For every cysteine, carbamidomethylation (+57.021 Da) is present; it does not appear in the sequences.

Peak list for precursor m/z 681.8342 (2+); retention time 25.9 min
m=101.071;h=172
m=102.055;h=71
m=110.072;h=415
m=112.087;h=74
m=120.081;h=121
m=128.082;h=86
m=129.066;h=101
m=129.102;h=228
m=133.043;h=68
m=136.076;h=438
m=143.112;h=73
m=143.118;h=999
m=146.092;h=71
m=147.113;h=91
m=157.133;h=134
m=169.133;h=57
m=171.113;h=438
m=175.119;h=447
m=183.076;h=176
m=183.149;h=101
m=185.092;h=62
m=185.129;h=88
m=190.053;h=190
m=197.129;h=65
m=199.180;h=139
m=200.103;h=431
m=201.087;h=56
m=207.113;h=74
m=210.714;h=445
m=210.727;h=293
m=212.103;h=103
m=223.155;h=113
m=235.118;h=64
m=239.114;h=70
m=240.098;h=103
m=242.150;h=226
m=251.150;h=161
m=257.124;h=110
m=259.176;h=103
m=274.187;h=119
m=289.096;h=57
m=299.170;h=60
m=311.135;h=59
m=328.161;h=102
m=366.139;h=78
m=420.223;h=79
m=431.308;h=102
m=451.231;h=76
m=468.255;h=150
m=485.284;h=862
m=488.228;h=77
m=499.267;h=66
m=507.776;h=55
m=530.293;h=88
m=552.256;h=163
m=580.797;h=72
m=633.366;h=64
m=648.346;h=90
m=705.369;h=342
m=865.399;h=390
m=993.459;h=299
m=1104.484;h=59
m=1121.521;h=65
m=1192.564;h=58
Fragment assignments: Q immonium at 101.07, R-NH3 immonium at 112.09, C(cam) immonium at 133.04, Y immonium at 136.08, a(2) at 143.12, int. IA-CO at 157.13, b(2) at 171.11, y(1) at 175.12, int. IA at 185.13, int. AQ at 200.10, int. PN at 212.10, b(3) at 242.15, int. QQ at 257.12, y(2) at 274.19, int. QC at 289.10, int. AQQ at 328.16, y(4)-NH3 at 468.26, y(4) at 485.28, y(5) at 648.35, y(6) at 705.37, y(7) at 865.40, y(8) at 993.46, y(9)-NH3 at 1104.48, y(9) at 1121.52, y(10) at 1192.56
Suggested sequence: GIAQQCGYPNVR
Confidence in the match: 0.99
Could also be: none in contention
Intensity explained: 58%; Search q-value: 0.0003; Measured neutral mass: 1361.654 Da; Stretches of unproven order: G1-I2, P9-N10

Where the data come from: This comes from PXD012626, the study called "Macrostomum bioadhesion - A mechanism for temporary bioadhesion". This sample is of Macrostomum lignano origin. The sample: strain: DV1. Peptides were produced with trypsin as the protease. Fragmentation was carried out by HCD, with Q Exactive as the instrument.